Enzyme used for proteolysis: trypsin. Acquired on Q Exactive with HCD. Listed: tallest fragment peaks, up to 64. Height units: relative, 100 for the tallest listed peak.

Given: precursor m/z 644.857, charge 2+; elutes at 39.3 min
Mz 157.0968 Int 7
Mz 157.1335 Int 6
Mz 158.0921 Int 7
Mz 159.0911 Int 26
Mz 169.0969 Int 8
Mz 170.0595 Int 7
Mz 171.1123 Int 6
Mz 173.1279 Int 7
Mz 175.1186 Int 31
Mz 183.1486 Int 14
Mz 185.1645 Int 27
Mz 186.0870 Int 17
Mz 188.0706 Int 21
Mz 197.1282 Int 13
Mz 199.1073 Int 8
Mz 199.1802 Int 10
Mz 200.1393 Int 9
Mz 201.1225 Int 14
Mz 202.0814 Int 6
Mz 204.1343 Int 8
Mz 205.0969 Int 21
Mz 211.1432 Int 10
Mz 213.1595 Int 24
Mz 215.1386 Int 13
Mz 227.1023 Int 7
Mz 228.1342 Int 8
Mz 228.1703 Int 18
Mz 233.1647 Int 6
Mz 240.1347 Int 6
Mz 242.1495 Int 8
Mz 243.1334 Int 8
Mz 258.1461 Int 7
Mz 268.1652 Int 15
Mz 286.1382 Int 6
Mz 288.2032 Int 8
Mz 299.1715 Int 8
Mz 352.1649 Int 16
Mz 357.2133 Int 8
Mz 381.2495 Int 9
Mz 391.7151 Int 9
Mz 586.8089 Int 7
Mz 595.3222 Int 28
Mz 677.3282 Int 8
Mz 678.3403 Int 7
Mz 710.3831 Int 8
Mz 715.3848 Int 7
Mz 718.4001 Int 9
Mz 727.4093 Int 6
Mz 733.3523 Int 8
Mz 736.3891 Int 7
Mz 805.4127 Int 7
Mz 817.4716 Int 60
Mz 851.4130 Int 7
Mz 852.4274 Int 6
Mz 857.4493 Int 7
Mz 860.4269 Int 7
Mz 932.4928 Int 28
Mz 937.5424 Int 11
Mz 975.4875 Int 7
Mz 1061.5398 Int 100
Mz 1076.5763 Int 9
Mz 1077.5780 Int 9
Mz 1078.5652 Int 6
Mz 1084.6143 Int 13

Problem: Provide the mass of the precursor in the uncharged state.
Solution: Evaluating 2 × (m/z − 1.00728) gives 1287.699 Da.

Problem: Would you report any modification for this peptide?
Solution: No, nothing to report.

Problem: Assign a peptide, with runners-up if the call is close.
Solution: VKEDVRPIFW
Confidence: 0.99
Alternatives: none in contention

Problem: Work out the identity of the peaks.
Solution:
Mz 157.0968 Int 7 ?
Mz 157.1335 Int 6 ?
Mz 158.0921 Int 7 ?
Mz 159.0911 Int 26 W immonium
Mz 169.0969 Int 8 ?
Mz 170.0595 Int 7 ?
Mz 171.1123 Int 6 ?
Mz 173.1279 Int 7 ?
Mz 175.1186 Int 31 ?
Mz 183.1486 Int 14 ?
Mz 185.1645 Int 27 ?
Mz 186.0870 Int 17 ?
Mz 188.0706 Int 21 ?
Mz 197.1282 Int 13 ?
Mz 199.1073 Int 8 ?
Mz 199.1802 Int 10 ?
Mz 200.1393 Int 9 ?
Mz 201.1225 Int 14 ?
Mz 202.0814 Int 6 ?
Mz 204.1343 Int 8 ?
Mz 205.0969 Int 21 y1+
Mz 211.1432 Int 10 b2-NH3+
Mz 213.1595 Int 24 ?
Mz 215.1386 Int 13 ?
Mz 227.1023 Int 7 ?
Mz 228.1342 Int 8 ?
Mz 228.1703 Int 18 b2+
Mz 233.1647 Int 6 ?
Mz 240.1347 Int 6 KE-H2O internal
Mz 242.1495 Int 8 ?
Mz 243.1334 Int 8 ?
Mz 258.1461 Int 7 KE internal
Mz 268.1652 Int 15 ?
Mz 286.1382 Int 6 ?
Mz 288.2032 Int 8 ?
Mz 299.1715 Int 8 ?
Mz 352.1649 Int 16 y2+
Mz 357.2133 Int 8 b3+
Mz 381.2495 Int 9 ?
Mz 391.7151 Int 9 ?
Mz 586.8089 Int 7 y9-NH3++
Mz 595.3222 Int 28 y9++
Mz 677.3282 Int 8 ?
Mz 678.3403 Int 7 ?
Mz 710.3831 Int 8 b6-NH3+
Mz 715.3848 Int 7 ?
Mz 718.4001 Int 9 y5+
Mz 727.4093 Int 6 b6+
Mz 733.3523 Int 8 ?
Mz 736.3891 Int 7 ?
Mz 805.4127 Int 7 ?
Mz 817.4716 Int 60 y6+
Mz 851.4130 Int 7 ?
Mz 852.4274 Int 6 ?
Mz 857.4493 Int 7 ?
Mz 860.4269 Int 7 ?
Mz 932.4928 Int 28 y7+
Mz 937.5424 Int 11 b8+
Mz 975.4875 Int 7 ?
Mz 1061.5398 Int 100 y8+
Mz 1076.5763 Int 9 ?
Mz 1077.5780 Int 9 ?
Mz 1078.5652 Int 6 ?
Mz 1084.6143 Int 13 b9+

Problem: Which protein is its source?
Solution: Methylenetetrahydrofolate reductase (J7EQ04, Nicotiana sylvestris), residues 324 to 333; the same sequence is also encoded elsewhere (other genes: 5).

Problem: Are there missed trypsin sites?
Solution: The enzyme failed to cut after K2, giving a count of 1.